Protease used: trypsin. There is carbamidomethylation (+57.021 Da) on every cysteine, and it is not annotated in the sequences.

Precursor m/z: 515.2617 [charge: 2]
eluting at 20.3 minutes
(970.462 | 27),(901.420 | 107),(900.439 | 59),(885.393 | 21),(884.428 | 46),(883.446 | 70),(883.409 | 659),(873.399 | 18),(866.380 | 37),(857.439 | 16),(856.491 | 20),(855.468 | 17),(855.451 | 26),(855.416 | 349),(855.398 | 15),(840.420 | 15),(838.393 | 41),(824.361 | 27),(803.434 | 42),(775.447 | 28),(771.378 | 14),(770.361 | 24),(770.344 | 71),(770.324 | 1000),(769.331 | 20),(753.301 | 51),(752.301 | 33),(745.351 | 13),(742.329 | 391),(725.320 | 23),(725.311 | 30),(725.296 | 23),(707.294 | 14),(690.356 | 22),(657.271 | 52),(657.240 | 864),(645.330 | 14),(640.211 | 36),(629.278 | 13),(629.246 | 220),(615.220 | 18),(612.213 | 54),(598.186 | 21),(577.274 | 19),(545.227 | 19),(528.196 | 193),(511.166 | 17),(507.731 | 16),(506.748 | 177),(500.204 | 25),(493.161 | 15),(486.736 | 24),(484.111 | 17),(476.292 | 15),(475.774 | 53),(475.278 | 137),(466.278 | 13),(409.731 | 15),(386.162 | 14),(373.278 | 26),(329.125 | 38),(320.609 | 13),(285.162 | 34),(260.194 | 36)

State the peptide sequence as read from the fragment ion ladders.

The precursor at m/z 515.2617 with charge 2+ has a neutral mass of 1028.509 Da.

y series, read from the C-terminus, beginning at water plus a proton (19.018):
y2 260.194: +241.176 = perhaps K + L/I (order unknown)
y3 373.278: +113.084 = L/I
y? 745.351: +372.073 = an unassigned stretch
y? 873.399: +128.048 = Q
From the final y ion to the whole peptide (MH+): 156.12 = R

Here is the b series, read from the N-terminus and starting from a proton (1.007):
b2 285.162: +284.155 = perhaps Q + R (order unknown)
b3 528.196: +243.034 = Y(+79.97)
b4 657.240: +129.044 = E
b5 770.324: +113.084 = L/I
b6 883.409: +113.085 = L/I
Difference between MH+ less water and the last b ion: 128.10 = K

Matched peptide: RQY[+79.9663]ELLK. Calculated mass: 1028.506 Da. Telling L from I takes more than these masses.

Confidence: 99%
Marked peaks: y2 260.194, b2 285.162, b4-NH3++ 320.609, b4++ 329.125, y3 373.278, prec-H3PO4++ 466.278, a3 500.204, prec-NH3++ 506.748, b3-NH3 511.166, b3 528.196, a4 629.246, b4-NH3 640.211, b4 657.240, a5 742.329, y5 745.351, b5-H2O 752.301, b5-NH3 753.301, b5 770.324, y6-H2O 855.398, a6 855.416, b6-NH3 866.380, y6 873.399, b6 883.409